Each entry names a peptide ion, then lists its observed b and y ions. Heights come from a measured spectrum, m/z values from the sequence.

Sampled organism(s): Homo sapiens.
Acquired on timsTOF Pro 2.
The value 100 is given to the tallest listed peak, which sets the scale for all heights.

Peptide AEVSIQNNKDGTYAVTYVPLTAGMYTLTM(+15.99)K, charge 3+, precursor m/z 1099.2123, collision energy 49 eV
MZ: 300.16 rel: 35 assignment: b3
MZ: 609.33 rel: 68 assignment: y5
MZ: 628.33 rel: 45 assignment: b6
MZ: 671.84 rel: 100 assignment: y12 2+
MZ: 721.38 rel: 11 assignment: y13 2+
MZ: 746.36 rel: 60 assignment: b14 2+
MZ: 795.89 rel: 13 assignment: b15 2+
MZ: 846.42 rel: 11 assignment: b16 2+
MZ: 903.43 rel: 53 assignment: y7
MZ: 927.95 rel: 12 assignment: b17 2+
MZ: 960.45 rel: 59 assignment: y8
MZ: 977.48 rel: 41 assignment: b18 2+
MZ: 1070.54 rel: 15 assignment: y19 2+
MZ: 1099.54 rel: 69 assignment: b10
MZ: 1132.54 rel: 42 assignment: y10
MZ: 1156.56 rel: 37 assignment: b11
MZ: 1257.61 rel: 28 assignment: b12
MZ: 1342.67 rel: 58 assignment: y12
MZ: 1441.74 rel: 41 assignment: y13
MZ: 1455.22 rel: 12 assignment: y26 2+
MZ: 1590.78 rel: 54 assignment: b15

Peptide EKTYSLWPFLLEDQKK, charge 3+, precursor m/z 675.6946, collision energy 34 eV
MZ: 258.14 rel: 30 assignment: b2
MZ: 503.26 rel: 43 assignment: b8 2+
MZ: 518.29 rel: 41 assignment: y4
MZ: 522.26 rel: 29 assignment: b4
MZ: 559.32 rel: 35 assignment: y9 2+
MZ: 576.79 rel: 100 assignment: b9 2+
MZ: 609.29 rel: 83 assignment: b5
MZ: 647.34 rel: 14 assignment: y5
MZ: 652.36 rel: 35 assignment: y10 2+
MZ: 722.37 rel: 14 assignment: b6
MZ: 760.42 rel: 55 assignment: y6
MZ: 873.50 rel: 43 assignment: y7
MZ: 884.47 rel: 35 assignment: y14 2+
MZ: 908.45 rel: 16 assignment: b7
MZ: 1020.57 rel: 52 assignment: y8
MZ: 1117.63 rel: 29 assignment: y9
MZ: 1503.82 rel: 32 assignment: y12

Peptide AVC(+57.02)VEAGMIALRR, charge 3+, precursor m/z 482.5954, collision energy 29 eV
MZ: 331.14 rel: 22 assignment: b3
MZ: 380.24 rel: 22 assignment: y6 2+
MZ: 408.75 rel: 53 assignment: y7 2+
MZ: 444.27 rel: 23 assignment: y8 2+
MZ: 508.79 rel: 76 assignment: y9 2+
MZ: 558.32 rel: 69 assignment: y10 2+
MZ: 628.43 rel: 9 assignment: y5
MZ: 638.34 rel: 100 assignment: y11 2+
MZ: 816.49 rel: 56 assignment: y7
MZ: 1016.57 rel: 24 assignment: y9

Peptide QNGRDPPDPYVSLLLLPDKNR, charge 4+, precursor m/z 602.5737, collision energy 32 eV
MZ: 417.26 rel: 55 assignment: y3
MZ: 428.26 rel: 100 assignment: y7 2+
MZ: 456.23 rel: 72 assignment: b4
MZ: 532.28 rel: 25 assignment: y4
MZ: 541.34 rel: 29 assignment: y9 2+
MZ: 571.26 rel: 55 assignment: b5
MZ: 629.34 rel: 90 assignment: y5
MZ: 742.42 rel: 45 assignment: y6
MZ: 765.36 rel: 64 assignment: b7
MZ: 855.50 rel: 74 assignment: y7
MZ: 880.39 rel: 23 assignment: b8
MZ: 1168.70 rel: 22 assignment: y10

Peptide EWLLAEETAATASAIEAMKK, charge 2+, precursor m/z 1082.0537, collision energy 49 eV
MZ: 275.21 rel: 70 assignment: y2
MZ: 316.13 rel: 78 assignment: b2
MZ: 429.21 rel: 16 assignment: b3
MZ: 477.29 rel: 73 assignment: y4
MZ: 542.30 rel: 14 assignment: b4
MZ: 606.33 rel: 34 assignment: y5
MZ: 613.33 rel: 64 assignment: b5
MZ: 719.41 rel: 15 assignment: y6
MZ: 742.38 rel: 33 assignment: b6
MZ: 790.45 rel: 100 assignment: y7
MZ: 871.42 rel: 29 assignment: b7
MZ: 877.48 rel: 29 assignment: y8
MZ: 948.52 rel: 45 assignment: y9
MZ: 1043.50 rel: 14 assignment: b9
MZ: 1049.57 rel: 51 assignment: y10
MZ: 1114.54 rel: 33 assignment: b10
MZ: 1120.60 rel: 92 assignment: y11
MZ: 1191.64 rel: 88 assignment: y12
MZ: 1215.59 rel: 71 assignment: b11
MZ: 1292.69 rel: 32 assignment: y13
MZ: 1421.73 rel: 27 assignment: y14
MZ: 1550.77 rel: 19 assignment: y15
MZ: 1621.81 rel: 18 assignment: y16

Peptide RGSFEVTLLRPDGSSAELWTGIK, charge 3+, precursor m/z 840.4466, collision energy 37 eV
MZ: 260.20 rel: 76 assignment: y2
MZ: 317.22 rel: 35 assignment: y3
MZ: 577.27 rel: 54 assignment: b5
MZ: 580.33 rel: 100 assignment: b10 2+
MZ: 604.35 rel: 25 assignment: y5
MZ: 686.37 rel: 59 assignment: b12 2+
MZ: 758.40 rel: 66 assignment: b14 2+
MZ: 901.96 rel: 50 assignment: b17 2+
MZ: 958.50 rel: 22 assignment: b18 2+
MZ: 1130.57 rel: 24 assignment: b21 2+
MZ: 1360.67 rel: 38 assignment: y13

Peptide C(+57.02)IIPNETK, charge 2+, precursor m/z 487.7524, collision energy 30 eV
MZ: 248.16 rel: 22 assignment: y2
MZ: 274.12 rel: 54 assignment: b2
MZ: 377.20 rel: 17 assignment: y3
MZ: 387.21 rel: 19 assignment: b3
MZ: 491.25 rel: 41 assignment: y4
MZ: 588.30 rel: 100 assignment: y5
MZ: 701.38 rel: 50 assignment: y6
MZ: 814.47 rel: 12 assignment: y7

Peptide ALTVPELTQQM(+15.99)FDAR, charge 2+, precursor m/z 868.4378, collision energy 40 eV
MZ: 246.16 rel: 32 assignment: y2
MZ: 286.18 rel: 61 assignment: b3
MZ: 361.18 rel: 25 assignment: y3
MZ: 385.24 rel: 42 assignment: b4
MZ: 482.30 rel: 11 assignment: b5
MZ: 508.25 rel: 7 assignment: y4
MZ: 611.34 rel: 16 assignment: b6
MZ: 655.29 rel: 7 assignment: y5
MZ: 724.42 rel: 15 assignment: b7
MZ: 783.35 rel: 17 assignment: y6
MZ: 1012.45 rel: 51 assignment: y8
MZ: 1125.54 rel: 45 assignment: y9
MZ: 1254.58 rel: 7 assignment: y10
MZ: 1351.63 rel: 100 assignment: y11
MZ: 1450.70 rel: 8 assignment: y12
MZ: 1551.75 rel: 8 assignment: y13